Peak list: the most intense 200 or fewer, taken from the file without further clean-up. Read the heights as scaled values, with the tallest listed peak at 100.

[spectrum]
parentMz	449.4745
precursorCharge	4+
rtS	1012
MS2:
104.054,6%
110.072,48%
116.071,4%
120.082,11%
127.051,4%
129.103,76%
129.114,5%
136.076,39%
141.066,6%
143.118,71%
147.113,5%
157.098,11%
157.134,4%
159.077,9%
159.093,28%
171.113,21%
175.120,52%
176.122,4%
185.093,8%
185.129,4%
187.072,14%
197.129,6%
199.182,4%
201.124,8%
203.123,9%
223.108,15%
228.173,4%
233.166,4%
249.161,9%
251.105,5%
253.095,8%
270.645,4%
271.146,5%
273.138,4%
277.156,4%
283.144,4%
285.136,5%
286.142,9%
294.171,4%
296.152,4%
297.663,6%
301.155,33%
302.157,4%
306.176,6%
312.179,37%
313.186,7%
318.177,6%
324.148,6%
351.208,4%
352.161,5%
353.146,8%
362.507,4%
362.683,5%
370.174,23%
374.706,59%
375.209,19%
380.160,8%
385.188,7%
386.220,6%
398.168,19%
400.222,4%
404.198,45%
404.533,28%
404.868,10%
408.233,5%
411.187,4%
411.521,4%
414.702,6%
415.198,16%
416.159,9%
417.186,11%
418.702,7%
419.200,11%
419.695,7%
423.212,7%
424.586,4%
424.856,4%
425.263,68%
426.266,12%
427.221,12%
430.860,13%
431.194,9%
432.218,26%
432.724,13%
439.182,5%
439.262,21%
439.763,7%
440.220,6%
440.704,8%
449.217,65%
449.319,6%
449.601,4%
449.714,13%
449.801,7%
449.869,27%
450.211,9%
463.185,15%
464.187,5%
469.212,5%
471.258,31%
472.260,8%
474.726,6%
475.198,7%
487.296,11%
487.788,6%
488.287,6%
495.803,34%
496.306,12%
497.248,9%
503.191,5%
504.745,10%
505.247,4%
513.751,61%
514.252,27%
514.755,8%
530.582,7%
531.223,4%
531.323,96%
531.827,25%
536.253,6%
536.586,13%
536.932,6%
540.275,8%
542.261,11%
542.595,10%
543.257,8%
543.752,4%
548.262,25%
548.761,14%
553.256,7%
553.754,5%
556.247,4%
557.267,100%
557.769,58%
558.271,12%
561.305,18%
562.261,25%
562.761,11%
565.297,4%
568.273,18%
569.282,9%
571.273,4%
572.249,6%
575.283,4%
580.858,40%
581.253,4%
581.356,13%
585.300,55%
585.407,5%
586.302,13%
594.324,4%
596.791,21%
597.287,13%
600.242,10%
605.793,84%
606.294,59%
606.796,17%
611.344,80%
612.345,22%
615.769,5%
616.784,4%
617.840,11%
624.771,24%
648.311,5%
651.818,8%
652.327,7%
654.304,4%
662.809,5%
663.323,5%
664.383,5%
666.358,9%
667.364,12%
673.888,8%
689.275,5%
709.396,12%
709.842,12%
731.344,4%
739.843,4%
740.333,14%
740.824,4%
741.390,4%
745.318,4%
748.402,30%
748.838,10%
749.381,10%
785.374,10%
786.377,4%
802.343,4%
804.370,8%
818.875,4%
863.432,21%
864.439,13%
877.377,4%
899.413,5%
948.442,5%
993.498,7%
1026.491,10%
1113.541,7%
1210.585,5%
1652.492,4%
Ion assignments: 175.120 = y_1 +R; 312.179 = y_2 +H; 425.263 = y_3 +L; 611.344 = y_4 +W; 306.176 = y_4^2; 748.402 = y_5 +H; 374.706 = y_5^2; 863.432 = y_6 +D; 432.218 = y_6^2; 1026.491 = y_7 +Y; 513.751 = y_7^2; 557.267 = y_8^2 +S; 1210.585 = y_9 +P; 605.793 = y_9^2; 404.198 = y_9^3; 662.809 = y_10^2 +N; 748.838 = y_12^2 +GD; 542.261 = y_13^3 +K; 575.283 = y_14^3 +V; 171.113 = b_2 +AV; 471.258 = b_5 +KGD; 585.300 = b_6 +N; 294.171 = y_2-H2O; 408.233 = y_3-NH3; 297.663 = y_4-NH3^2; 423.212 = y_6-H2O^2; 504.745 = y_7-H2O^2; 548.262 = y_8-H2O^2; 596.791 = y_9-H2O^2; 654.304 = y_10-NH3^2; 740.333 = y_12-NH3^2; 804.370 = y_13-NH3^2; 568.273 = b_6-NH3; 143.118 = a_2; 157.098 = int(PS-CO); 185.093 = int(PS); 223.108 = int(SY-CO); 228.173 = int(VK); 251.105 = int(SY); 253.095 = int(DH); 296.152 = int(HW-CO); 324.148 = int(HW); 400.222 = int(VKGD); 415.198 = int(KGDN); 416.159 = int(YDH); 463.185 = int(PSYD); 503.191 = int(SYDH); 600.242 = int(PSYDH); 110.072 = immonium H; 129.114 = immonium R; 136.076 = immonium Y; 159.093 = immonium W; 176.122 = y_1 iso1; 313.186 = y_2 iso1; 375.209 = y_5^2 iso1; 404.533 = y_9^3 iso1; 404.868 = y_9^3 iso2; 426.266 = y_3 iso1; 432.724 = y_6^2 iso1; 464.187 = int(PSYD) iso1; 472.260 = b_5 iso1; 505.247 = y_7-H2O^2 iso1; 514.252 = y_7^2 iso1; 514.755 = y_7^2 iso2; 542.595 = y_13^3 iso1; 548.761 = y_8-H2O^2 iso1; 557.769 = y_8^2 iso1; 558.271 = y_8^2 iso2; 569.282 = b_6-NH3 iso1; 586.302 = b_6 iso1; 597.287 = y_9-H2O^2 iso1; 606.294 = y_9^2 iso1; 606.796 = y_9^2 iso2; 612.345 = y_4 iso1; 864.439 = y_6 iso1
Candidate: AVKGDNPSYDHWLHR (0.99)
Monoisotopic mass: 1793.8598 Da
Mass error: +5.1 ppm
Bonds covered: 13 of 14
Organism: Nitratidesulfovibrio vulgaris
Precursor neutral mass: 1793.869 Da

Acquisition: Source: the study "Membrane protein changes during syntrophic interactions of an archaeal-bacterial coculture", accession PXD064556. The study's record names Nitratidesulfovibrio vulgaris str. Hildenborough and Methanococcus maripaludis S2. Sample conditions: material: whole cells; medium: CCMA medium, anaerobic, 37 °C; time: stationary phase. The digest was prepared with trypsin. Fragmentation: HCD; instrument: Orbitrap Exploris 480.